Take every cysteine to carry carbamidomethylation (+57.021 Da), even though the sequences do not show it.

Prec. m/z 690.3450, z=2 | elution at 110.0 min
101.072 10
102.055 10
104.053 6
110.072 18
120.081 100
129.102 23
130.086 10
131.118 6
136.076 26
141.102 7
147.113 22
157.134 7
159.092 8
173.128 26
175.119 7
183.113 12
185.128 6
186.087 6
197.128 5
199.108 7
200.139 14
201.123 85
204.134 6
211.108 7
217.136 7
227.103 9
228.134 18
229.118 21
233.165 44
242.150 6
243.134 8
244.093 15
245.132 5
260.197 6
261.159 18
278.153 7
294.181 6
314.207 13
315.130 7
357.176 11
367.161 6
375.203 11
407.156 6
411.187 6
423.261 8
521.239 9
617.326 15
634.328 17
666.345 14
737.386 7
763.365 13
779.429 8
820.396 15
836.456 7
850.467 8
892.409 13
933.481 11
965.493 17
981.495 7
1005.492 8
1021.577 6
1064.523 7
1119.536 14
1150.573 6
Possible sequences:
  FLNLEELNEMK	99%
Molecular formula: C61H98N14O20S
Theoretical neutral mass: 1378.6803 Da
Mass error: -3.5 ppm
Cleavages seen: 8 of 10
Observed mass: 1378.675 Da
Termini: one end was not made by the enzyme
Order not fixed by the main ion series: F1-L2, N8-E9
Ion assignments:
101.072 10 unassigned
102.055 10 imm E
104.053 6 imm M
110.072 18 unassigned
120.081 100 imm F
129.102 23 y(1)-H2O
130.086 10 y(1)-NH3
131.118 6 unassigned
136.076 26 unassigned
141.102 7 unassigned
147.113 22 y(1)
157.134 7 unassigned
159.092 8 unassigned
173.128 26 unassigned
175.119 7 unassigned
183.113 12 unassigned
185.128 6 unassigned
186.087 6 unassigned
197.128 5 unassigned
199.108 7 unassigned
200.139 14 unassigned
201.123 85 unassigned
204.134 6 unassigned
211.108 7 unassigned
217.136 7 unassigned
227.103 9 unassigned
228.134 18 unassigned
229.118 21 unassigned
233.165 44 a(2)
242.150 6 unassigned
243.134 8 unassigned
244.093 15 unassigned
245.132 5 unassigned
260.197 6 unassigned
261.159 18 b(2)
278.153 7 y(2)
294.181 6 unassigned
314.207 13 unassigned
315.130 7 unassigned
357.176 11 internal NLE
367.161 6 unassigned
375.203 11 b(3)
407.156 6 unassigned
411.187 6 unassigned
423.261 8 unassigned
521.239 9 y(4)
617.326 15 b(5)
634.328 17 y(5)
666.345 14 unassigned
737.386 7 unassigned
763.365 13 y(6)
779.429 8 unassigned
820.396 15 unassigned
836.456 7 unassigned
850.467 8 unassigned
892.409 13 y(7)
933.481 11 unassigned
965.493 17 unassigned
981.495 7 unassigned
1005.492 8 y(8)
1021.577 6 unassigned
1064.523 7 unassigned
1119.536 14 y(9)
1150.573 6 unassigned
Probable second peptide in the scan: DLGQDALNEYLK (2+, m/z 689.85): 229.118 b(2), 260.197 y(2), 423.261 y(3), 666.345 y(5), 779.429 y(6), 850.467 y(7), 965.493 y(8), 1150.573 y(10)

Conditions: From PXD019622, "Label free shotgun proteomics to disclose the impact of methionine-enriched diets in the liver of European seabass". The sample analysed here came from Dicentrarchus labrax. The sample: material: liver; time: 85 days of feeding. Proteins were subjected to digestion with trypsin. Spectra were acquired on Q Exactive.